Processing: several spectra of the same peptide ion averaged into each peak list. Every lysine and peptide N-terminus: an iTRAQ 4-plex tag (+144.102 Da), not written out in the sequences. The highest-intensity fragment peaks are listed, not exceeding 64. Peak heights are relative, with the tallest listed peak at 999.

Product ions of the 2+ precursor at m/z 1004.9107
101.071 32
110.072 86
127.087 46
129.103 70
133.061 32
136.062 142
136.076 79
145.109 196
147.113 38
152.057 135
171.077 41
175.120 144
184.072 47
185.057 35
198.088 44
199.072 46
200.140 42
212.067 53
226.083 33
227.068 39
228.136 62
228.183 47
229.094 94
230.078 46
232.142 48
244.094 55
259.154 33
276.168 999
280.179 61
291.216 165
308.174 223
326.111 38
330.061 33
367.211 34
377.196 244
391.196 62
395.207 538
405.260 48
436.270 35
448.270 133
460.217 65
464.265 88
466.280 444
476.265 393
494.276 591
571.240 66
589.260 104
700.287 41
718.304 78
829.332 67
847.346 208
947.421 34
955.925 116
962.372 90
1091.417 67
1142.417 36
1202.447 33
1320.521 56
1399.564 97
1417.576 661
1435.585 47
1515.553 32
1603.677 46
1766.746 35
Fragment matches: 175.120 y1+, 276.168 y2+, 391.196 y3+, 1515.553 y12+, 308.174 b1+, 395.207 b2+, 494.276 b3+, 460.217 y4-H3PO4+, 589.260 y5-H3PO4+, 718.304 y6-H3PO4+, 847.346 y7-H3PO4+, 962.372 y8-H3PO4+, 1091.417 y9-H3PO4+, 1320.521 y11-H3PO4+, 1417.576 y12-H3PO4+, 1603.677 y14-H3PO4+, 377.196 b2-H2O+, 476.265 b3-H2O+, 280.179 a1+, 367.211 a2+, 466.280 a3+, 955.925 prec-H3PO4++, 571.240 internal PTQED, 700.287 internal PTQEDE, 101.071 imm. Q, 136.076 imm. Y, 145.109 cleaved tag
Sequence: YSVPTQEDEEES[Phospho]DTR
Match confidence: confident
Mods: phosphorylation on S12; Bond coverage: 6 of 14; Order not shown by the fragments: P4-S12

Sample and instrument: This sample is of Plasmodium falciparum origin. The data were collected using HCD fragmentation.